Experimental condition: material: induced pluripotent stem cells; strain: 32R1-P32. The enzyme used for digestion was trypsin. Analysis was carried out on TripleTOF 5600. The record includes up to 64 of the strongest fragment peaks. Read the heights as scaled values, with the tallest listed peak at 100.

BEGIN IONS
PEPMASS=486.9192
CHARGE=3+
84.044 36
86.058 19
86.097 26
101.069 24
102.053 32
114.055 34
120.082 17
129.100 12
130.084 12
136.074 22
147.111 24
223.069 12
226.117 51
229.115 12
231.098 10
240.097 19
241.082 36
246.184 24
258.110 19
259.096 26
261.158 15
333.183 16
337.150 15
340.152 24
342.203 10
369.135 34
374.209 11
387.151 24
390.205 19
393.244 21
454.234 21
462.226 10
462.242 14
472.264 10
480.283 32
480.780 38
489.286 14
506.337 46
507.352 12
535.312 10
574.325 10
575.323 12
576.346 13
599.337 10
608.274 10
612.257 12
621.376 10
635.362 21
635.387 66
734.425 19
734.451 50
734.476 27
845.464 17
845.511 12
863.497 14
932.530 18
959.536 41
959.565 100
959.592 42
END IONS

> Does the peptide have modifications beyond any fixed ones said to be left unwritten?
Yes, the peptide is modified: acetylation on the N-terminus.

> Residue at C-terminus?
It is lysine (K).

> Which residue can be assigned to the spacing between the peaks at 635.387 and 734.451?
Gap 99.064: valine (V), residue mass 99.068.

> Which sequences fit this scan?
[Acetyl]-AEEQPQVELFVK - very high

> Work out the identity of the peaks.
84.04 (imm E-H2O); 86.10 (imm L/I); 114.06 (b1); 120.08 (imm F); 130.08 (y1-NH3); 147.11 (y1); 246.18 (y2); 342.20 (int(VEL)); 387.15 (int(EEQ)); 390.21 (int(ELF)); 393.24 (y3); 454.23 (int(PQVE)); 480.28 (y8^2); 480.78 (y8^2 13C); 506.34 (y4); 535.31 (y9-H2O^2); 635.39 (y5); 734.45 (y6); 845.46 (y7-NH3); 959.57 (y8)